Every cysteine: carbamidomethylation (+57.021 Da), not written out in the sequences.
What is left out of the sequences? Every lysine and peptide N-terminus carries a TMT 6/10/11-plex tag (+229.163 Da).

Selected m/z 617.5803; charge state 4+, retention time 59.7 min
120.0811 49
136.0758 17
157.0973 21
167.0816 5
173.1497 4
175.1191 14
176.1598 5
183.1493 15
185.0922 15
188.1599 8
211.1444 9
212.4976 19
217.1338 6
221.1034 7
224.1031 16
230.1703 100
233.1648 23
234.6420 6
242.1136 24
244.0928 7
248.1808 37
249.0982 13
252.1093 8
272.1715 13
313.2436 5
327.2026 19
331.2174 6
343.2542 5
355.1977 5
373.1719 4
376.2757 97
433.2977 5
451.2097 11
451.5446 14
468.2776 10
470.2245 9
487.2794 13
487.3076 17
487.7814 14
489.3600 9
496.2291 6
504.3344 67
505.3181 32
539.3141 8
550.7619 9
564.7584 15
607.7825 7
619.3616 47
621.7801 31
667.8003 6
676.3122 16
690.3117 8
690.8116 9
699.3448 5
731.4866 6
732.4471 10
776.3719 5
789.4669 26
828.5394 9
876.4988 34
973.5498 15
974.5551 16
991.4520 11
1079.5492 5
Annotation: imm F = 120.0811, imm Y = 136.0758, tag ion = 230.1703, b2²⁺ = 234.6420, b1 = 331.2174, y1 = 376.2757, b2 = 468.2776, y2-H2O = 487.3076, b6²⁺ = 496.2291, y2 = 505.3181, b3 = 539.3141, b7²⁺ = 564.7584, b8²⁺ = 621.7801, b9²⁺ = 690.3117, b9²⁺ M+1 = 690.8116, b4 = 699.3448, y4 = 731.4866, y5 = 828.5394, b6 = 991.4520
First choice: THACYEHNHIFPLLEK - very high, 99%
Modifications: only the fixed ones
Molecular formula: C107[13C]8H173N27[15N]2O29S
Precursor mass error: +1.5 ppm
Explained intensity: 41%
Bonds covered: 12 of 15
From protein: Phenylalanine-4-hydroxylase (Pah, P16331)
Position in protein: 200-215
Species: Mus musculus
Observed mass: 2466.292 Da
Residues whose order the peaks leave open: Y5-E6, I10-F11

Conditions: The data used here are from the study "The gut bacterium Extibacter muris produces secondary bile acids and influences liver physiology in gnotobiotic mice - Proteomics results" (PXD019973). The sample analysed here came from Mus musculus. Sample details: material: liver. Proteins were proteolysed with trypsin. MS/MS acquired on Q Exactive HF.